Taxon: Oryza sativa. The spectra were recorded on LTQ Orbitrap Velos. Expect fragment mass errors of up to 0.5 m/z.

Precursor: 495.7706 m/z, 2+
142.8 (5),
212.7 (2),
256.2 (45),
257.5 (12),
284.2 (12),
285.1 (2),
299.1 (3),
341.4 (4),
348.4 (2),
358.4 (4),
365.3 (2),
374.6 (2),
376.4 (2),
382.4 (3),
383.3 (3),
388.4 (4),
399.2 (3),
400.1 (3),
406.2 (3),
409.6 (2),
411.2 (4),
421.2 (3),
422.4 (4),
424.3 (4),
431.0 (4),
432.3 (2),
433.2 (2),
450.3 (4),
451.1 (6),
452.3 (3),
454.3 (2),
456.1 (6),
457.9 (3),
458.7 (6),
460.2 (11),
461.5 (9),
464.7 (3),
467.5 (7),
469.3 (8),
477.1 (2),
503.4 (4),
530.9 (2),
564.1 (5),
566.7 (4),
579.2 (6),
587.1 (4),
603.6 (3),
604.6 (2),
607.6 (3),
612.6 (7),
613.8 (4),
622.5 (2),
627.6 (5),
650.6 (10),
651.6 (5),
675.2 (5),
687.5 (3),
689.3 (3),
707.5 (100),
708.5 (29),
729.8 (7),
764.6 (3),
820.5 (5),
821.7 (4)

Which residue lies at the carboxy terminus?
Arginine, symbol R.

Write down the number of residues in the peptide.
9 residues in total.

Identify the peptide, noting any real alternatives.
VALGAKM(+15.99)ER
Reliability: 99%

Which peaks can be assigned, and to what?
[(256.2, "a3+"), (284.2, "b3+"), (341.4, "b4+"), (433.2, "y3-H2O+"), (451.1, "y3+"), (650.6, "y5+"), (651.6, "y5+ M+1"), (687.5, "b7+"), (689.3, "y6-H2O+"), (707.5, "y6+"), (708.5, "y6+ M+1"), (820.5, "y7+")]

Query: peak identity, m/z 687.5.
Assignment for m/z 687.5: b7+, i.e. the first 7 residues (VALGAKM), charge 1+.

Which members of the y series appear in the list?
y3, y5, y6 and y7.